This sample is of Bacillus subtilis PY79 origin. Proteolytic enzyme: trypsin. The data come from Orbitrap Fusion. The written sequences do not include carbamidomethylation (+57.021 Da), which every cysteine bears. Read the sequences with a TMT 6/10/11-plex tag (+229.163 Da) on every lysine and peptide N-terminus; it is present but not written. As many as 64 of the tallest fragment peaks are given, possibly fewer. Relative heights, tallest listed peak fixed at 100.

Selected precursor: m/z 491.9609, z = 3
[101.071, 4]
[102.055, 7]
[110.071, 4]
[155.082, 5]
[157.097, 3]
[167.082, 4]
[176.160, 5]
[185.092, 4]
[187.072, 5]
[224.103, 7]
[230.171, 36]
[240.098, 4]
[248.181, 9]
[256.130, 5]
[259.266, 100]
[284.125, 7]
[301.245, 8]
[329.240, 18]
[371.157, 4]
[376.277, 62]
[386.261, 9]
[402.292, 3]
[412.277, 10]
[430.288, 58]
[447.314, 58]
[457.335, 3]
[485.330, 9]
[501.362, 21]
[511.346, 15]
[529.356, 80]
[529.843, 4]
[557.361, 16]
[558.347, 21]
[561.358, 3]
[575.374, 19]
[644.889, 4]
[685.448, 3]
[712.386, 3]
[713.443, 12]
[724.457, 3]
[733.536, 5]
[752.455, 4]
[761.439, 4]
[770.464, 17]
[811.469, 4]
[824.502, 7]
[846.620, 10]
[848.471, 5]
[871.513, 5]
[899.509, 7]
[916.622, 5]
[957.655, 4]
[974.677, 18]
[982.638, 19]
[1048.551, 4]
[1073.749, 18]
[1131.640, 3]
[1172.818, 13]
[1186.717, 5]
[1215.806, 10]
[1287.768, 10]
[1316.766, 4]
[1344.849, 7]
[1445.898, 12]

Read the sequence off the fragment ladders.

The precursor at m/z 491.9609 with charge 3+ has a neutral mass of 1472.861 Da.

Stepping through the y ions from the C-terminus, beginning from water plus a proton (19.018):
y1 376.277: +357.259 = K(+229.16)
y2 447.314: +71.037 = A
y3 575.374: +128.060 = Q
y ion 761.439: +186.065 = maybe W, or A + D, or E + G; order not shown
y ion 848.471: +87.032 = S
Last y -> MH+ (whole peptide): 625.40 = an unassigned stretch

The b ions, taken from the N-terminus, build up from a proton (1.007):
b1 329.240: +328.233 = V with the terminal +229.16
b2 430.288: +101.048 = T
b3 529.356: +99.068 = V
b5 713.443: +184.087 = maybe P + S; order not shown
b6 770.464: +57.021 = G
b7 899.509: +129.045 = E
Between the last b ion and the whole peptide (MH+ - H2O): 556.35 = an unassigned stretch

Joining the ladders at b 529.356 and y 848.471: 97.05 = P

The matched sequence, VTVPSGEQAK, has a theoretical mass of 1472.860 Da.

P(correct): 99%
Fragment matches: 376.277 y1; 447.314 y2; 575.374 y3; 761.439 y5; 848.471 y6; 329.240 b1; 430.288 b2; 529.356 b3; 713.443 b5; 770.464 b6; 899.509 b7; 557.361 y3-18; 558.347 y3-17; 412.277 b2-18; 511.346 b3-18; 752.455 b6-18; 301.245 a1; 402.292 a2; 501.362 a3; 685.448 a5; 871.513 a7; 157.097 int(PS-28); 167.082 int(PS-18); 185.092 int(PS); 187.072 int(GE); 371.157 int(PSGE); 101.071 imm. Q; 102.055 imm. E; 230.171 tag ion